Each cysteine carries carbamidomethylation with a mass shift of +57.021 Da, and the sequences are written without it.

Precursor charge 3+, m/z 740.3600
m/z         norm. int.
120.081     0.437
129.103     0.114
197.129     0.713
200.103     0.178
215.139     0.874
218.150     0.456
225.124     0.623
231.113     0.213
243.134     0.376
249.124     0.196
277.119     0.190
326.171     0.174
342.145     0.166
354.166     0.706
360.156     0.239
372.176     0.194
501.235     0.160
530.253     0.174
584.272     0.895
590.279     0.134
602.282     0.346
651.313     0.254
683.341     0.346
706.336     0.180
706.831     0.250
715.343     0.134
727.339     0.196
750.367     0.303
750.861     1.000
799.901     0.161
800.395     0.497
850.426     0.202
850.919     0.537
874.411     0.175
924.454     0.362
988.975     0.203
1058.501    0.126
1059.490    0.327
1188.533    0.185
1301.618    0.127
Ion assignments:
* 120.081 = immonium F
* 129.103 = y1-H2O
* 200.103 = AQ internal
* 215.139 = a2
* 218.150 = y2
* 225.124 = b2-H2O
* 231.113 = FT-H2O internal
* 243.134 = b2
* 249.124 = FT internal
* 277.119 = EF internal
* 354.166 = b3-H2O
* 372.176 = b3
* 501.235 = b4-H2O
* 530.253 = y9++
* 590.279 = y5
* 602.282 = b5-H2O
* 651.313 = y11++
* 706.336 = y12-H2O++
* 706.831 = y12-NH3++
* 715.343 = y12++
* 727.339 = y6
* 750.861 = y13++
* 800.395 = y14++
* 850.919 = y15++
* 874.411 = y7
* 924.454 = y16++
* 988.975 = y17++
* 1059.490 = y9
* 1188.533 = y10
* 1301.618 = y11
First choice: ELEFTVAQLEGQFHQEN[Deamidated]AK
Match confidence: more likely than not, 80%
Alternative assignments: ELEFTVAQLEGQFHQ[Deamidated]ENAK, less likely, 15%
These differ only in where the modification sits.

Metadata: Organism: Homo sapiens. Cleavage enzyme: trypsin. Fragment ions were generated by HCD.